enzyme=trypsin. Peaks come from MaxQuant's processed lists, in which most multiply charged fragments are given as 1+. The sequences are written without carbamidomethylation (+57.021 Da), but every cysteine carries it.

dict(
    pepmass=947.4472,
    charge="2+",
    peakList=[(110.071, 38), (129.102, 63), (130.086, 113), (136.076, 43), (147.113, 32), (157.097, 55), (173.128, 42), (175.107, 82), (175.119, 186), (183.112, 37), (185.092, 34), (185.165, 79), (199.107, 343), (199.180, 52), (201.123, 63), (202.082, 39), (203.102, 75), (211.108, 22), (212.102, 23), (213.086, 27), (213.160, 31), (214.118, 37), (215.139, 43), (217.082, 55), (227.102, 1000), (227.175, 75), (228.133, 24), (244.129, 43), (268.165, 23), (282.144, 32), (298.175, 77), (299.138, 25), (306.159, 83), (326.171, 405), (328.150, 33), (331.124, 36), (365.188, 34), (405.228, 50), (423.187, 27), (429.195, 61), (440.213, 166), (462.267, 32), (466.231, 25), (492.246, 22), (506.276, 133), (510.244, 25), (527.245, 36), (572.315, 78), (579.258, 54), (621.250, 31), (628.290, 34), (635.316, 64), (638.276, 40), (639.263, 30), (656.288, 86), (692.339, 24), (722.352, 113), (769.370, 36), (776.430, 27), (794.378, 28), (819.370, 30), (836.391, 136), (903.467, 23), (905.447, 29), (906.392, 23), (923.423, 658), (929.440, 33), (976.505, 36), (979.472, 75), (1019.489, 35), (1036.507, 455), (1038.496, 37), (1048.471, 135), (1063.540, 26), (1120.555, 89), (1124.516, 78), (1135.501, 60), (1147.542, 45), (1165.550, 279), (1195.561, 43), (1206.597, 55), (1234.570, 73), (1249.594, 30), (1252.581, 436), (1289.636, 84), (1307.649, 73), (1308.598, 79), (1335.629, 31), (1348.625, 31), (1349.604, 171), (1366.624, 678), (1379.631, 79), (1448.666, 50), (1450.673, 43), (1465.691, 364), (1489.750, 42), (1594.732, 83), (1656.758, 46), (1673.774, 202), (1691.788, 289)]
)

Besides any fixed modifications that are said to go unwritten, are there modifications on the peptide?
No, there is none to report.

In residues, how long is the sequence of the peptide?
Peptide length = 17 residues.

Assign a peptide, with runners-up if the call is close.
{"TTPEVNSEISNSETVMR": "almost certain, 99%"}

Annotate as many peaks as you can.
173.13: internal IS-CO, 175.11: a2, 175.12: y1, 183.11: internal IS-H2O, 185.09: b2-H2O, 199.11: internal TP, 201.12: internal IS, 202.08: internal NS, 203.10: b2, 214.12: internal VN, 217.08: internal SE, 227.10: internal PE, 282.14: b3-H2O, 306.16: y2, 326.17: internal PEV, 328.15: internal TPE, 331.12: internal NSE, 405.23: y3, 429.20: b4, 440.21: internal PEVN, 506.28: y4, 510.24: y9-NH3^2, 527.25: internal PEVNS, 635.32: y5, 656.29: internal PEVNSE, 722.35: y6, 819.37: y7-NH3, 836.39: y7, 906.39: y8-NH3, 923.42: y8, 1019.49: y9-NH3, 1036.51: y9, 1147.54: y10-H2O, 1165.55: y10, 1234.57: y11-H2O, 1252.58: y11, 1348.63: y12-H2O, 1349.60: y12-NH3, 1366.62: y12, 1448.67: y13-NH3, 1465.69: y13, 1594.73: y14, 1673.77: y15-H2O, 1691.79: y15

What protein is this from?
RNA helicase (SFRICE_031634, A0A2H1WIX0, Spodoptera frugiperda), residues 454 to 470; number of other genes with the same peptide: 1.

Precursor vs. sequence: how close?
Calc. m/z 947.4466, error +0.7 ppm.

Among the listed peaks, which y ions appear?
y1, y2, y3, y4, y5, y6, y7, y8, y9, y10, y11, y12, y13, y14 and y15.